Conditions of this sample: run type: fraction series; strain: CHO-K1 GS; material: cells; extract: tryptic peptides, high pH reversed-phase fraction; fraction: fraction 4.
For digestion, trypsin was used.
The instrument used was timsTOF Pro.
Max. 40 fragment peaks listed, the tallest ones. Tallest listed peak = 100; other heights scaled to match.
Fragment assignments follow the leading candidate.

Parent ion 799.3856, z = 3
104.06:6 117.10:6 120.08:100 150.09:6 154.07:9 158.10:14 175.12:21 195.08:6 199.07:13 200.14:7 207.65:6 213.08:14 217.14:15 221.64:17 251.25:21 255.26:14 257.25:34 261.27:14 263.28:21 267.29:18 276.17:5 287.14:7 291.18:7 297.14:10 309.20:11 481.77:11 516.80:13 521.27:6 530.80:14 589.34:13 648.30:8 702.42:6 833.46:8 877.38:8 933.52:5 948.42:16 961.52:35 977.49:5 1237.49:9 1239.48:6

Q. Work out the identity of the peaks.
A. imm. M 104.06 | imm. F 120.08 | y1 175.12 | b1 2+ 221.64 | y2 276.17 | b6 2+ 530.80 | b2 589.34 | b3 702.42 | b4 833.46 | y7 877.38 | y8 948.42 | b5 961.52 | y10 1237.49

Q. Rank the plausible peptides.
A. [TMTpro]-HFIMQVVC[Carbamidomethyl]EATQC[Carbamidomethyl]PDTR
ID confidence: 99%

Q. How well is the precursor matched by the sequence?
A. The theoretical value, m/z 799.3875, yields a relative error of -2.4 ppm.